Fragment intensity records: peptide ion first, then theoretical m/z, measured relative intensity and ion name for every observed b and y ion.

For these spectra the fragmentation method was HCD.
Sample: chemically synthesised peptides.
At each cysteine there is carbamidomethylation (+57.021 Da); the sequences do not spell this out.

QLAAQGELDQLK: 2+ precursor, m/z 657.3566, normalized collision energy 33
147.113 = 358 [y1];
242.150 = 512 [b2];
260.197 = 169 [y2];
313.187 = 355 [b3];
384.224 = 102 [b4];
388.255 = 170 [y3];
465.748 = 38 [y8++];
501.267 = 42 [y9++];
503.282 = 242 [y4];
616.366 = 226 [y5];
745.409 = 122 [y6];
802.430 = 1000 [y7];
926.458 = 39 [b9];
930.489 = 235 [y8];
1001.526 = 468 [y9];
1072.563 = 753 [y10];
1185.647 = 47 [y11]

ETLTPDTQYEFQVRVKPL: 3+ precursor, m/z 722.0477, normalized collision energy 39
132.102 = 275 [y1];
229.155 = 1000 [y2];
231.098 = 316 [b2];
357.250 = 94 [y3];
612.419 = 143 [y5];
711.488 = 122 [y6];
839.546 = 192 [y7];
860.457 = 45 [y14++];
986.615 = 394 [y8];
1115.657 = 294 [y9];
1278.720 = 326 [y10];
1406.779 = 101 [y11];
1507.827 = 79 [y12]

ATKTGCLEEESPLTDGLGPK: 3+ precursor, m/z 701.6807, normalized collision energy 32
147.113 = 33 [y1];
173.092 = 92 [b2];
244.166 = 71 [y2];
301.187 = 236 [y3];
344.187 = 12 [y7++];
366.689 = 12 [b7++];
402.235 = 33 [b4];
414.271 = 39 [y4];
431.210 = 35 [b8++];
449.256 = 573 [y9++];
459.256 = 25 [b5];
471.293 = 258 [y5];
492.772 = 103 [y10++];
495.732 = 53 [b9++];
586.320 = 194 [y6];
603.769 = 20 [b11++];
619.287 = 110 [b6];
687.367 = 658 [y7];
732.371 = 107 [b7];
800.451 = 322 [y8];
845.385 = 14 [b16++];
861.413 = 130 [b8];
897.504 = 1000 [y9];
965.975 = 22 [y18++];
984.536 = 325 [y10];
990.456 = 104 [b9];
1113.579 = 92 [y11];
1119.499 = 56 [b10];
1206.531 = 75 [b11];
1242.621 = 77 [y12]

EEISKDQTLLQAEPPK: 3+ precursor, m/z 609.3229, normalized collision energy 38
147.113 = 401 [y1];
171.113 = 47 [y3++];
244.166 = 273 [y2];
341.218 = 1000 [y3];
459.209 = 34 [b4];
470.261 = 80 [y4];
541.298 = 125 [y5];
620.333 = 77 [y11++];
669.357 = 118 [y6];
782.441 = 159 [y7];
931.437 = 45 [b8]

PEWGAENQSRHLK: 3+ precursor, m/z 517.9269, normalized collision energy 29
147.113 = 52 [y1];
227.103 = 364 [b2];
260.197 = 35 [y2];
320.698 = 3 [y5++];
384.727 = 5 [y6++];
397.256 = 12 [y3];
413.182 = 45 [b3];
441.749 = 29 [y7++];
470.203 = 8 [b4];
506.270 = 44 [y8++];
541.241 = 10 [b5];
541.789 = 44 [y9++];
553.357 = 5 [y4];
570.299 = 302 [y10++];
578.263 = 10 [b10++];
640.389 = 22 [y5];
646.792 = 76 [b11++];
663.339 = 1000 [y11++];
670.283 = 8 [b6];
703.334 = 40 [b12++];
727.860 = 349 [y12++];
768.448 = 7 [y6];
784.326 = 3 [b7];
882.490 = 9 [y7];
1011.533 = 7 [y8];
1082.570 = 3 [y9];
1139.592 = 7 [y10];
1155.518 = 4 [b10]

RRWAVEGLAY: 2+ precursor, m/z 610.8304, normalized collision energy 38
182.081 = 819 [y1];
253.118 = 467 [y2];
313.210 = 92 [b2];
335.201 = 86 [b5++];
399.722 = 814 [b6++];
428.233 = 1000 [b7++];
484.775 = 740 [b8++];
499.289 = 20 [b3];
520.293 = 377 [b9++];
570.326 = 29 [b4];
669.394 = 28 [b5];
798.437 = 47 [b6];
855.458 = 255 [b7];
968.542 = 102 [b8];
1039.580 = 35 [b9];
1064.552 = 30 [y9]